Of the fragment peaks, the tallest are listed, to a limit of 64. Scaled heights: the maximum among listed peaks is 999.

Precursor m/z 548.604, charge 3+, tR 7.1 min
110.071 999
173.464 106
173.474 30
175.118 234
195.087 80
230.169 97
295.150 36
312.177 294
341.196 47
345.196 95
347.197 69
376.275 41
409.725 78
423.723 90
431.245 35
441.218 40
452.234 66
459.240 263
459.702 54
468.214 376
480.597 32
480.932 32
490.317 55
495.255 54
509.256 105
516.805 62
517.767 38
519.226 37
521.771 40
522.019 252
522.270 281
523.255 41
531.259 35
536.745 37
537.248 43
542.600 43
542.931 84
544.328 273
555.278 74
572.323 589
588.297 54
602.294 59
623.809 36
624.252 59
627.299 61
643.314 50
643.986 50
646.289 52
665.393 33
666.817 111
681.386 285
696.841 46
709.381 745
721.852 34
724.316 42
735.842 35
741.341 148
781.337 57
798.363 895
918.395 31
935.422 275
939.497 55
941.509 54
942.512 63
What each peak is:
110.071 Imm-H
175.118 y1
195.087 int HG
230.169 whole tag
295.150 y2-NH3
312.177 y2
345.196 b1
423.723 b5 2+
431.245 a2
441.218 y3
452.234 b6 2+
459.240 b2
459.702 y7-NH3 2+
468.214 y7 2+
509.256 b7 2+
536.745 y8 2+
537.248 y8 2+ 13C
542.600 precursor-H2O 3+
542.931 precursor-NH3 3+
544.328 a3
572.323 b3
602.294 b8 2+
627.299 y4
666.817 b9 2+
681.386 a4
709.381 b4
724.316 y5-NH3
741.341 y5
781.337 y6-NH3
798.363 y6
918.395 y7-NH3
935.422 y7
Leading candidate: [TMT6plex]-DNLHHGNWEHR, confident, 99%
Monoisotopic mass: 1642.7916 Da
Share of listed intensity explained: 77%
Backbone bonds with an ion: 10 of 10
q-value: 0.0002
From protein: alpha-glucosidase (CTHT_0064960, G0SG42)
Residues the ladder does not order: none

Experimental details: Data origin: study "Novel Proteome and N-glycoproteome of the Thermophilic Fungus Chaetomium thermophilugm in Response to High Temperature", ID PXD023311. Taxon: Thermochaetoides thermophila. Recorded for this sample: strain: CGMCC 3.17990; material: mycelium; medium: CCM medium; time: 3 days growth; temperature: 30, 50 and 55 °C mixed in one TMT set; fraction: 9. The proteins underwent trypsin digestion. These are HCD spectra acquired on Q Exactive Plus.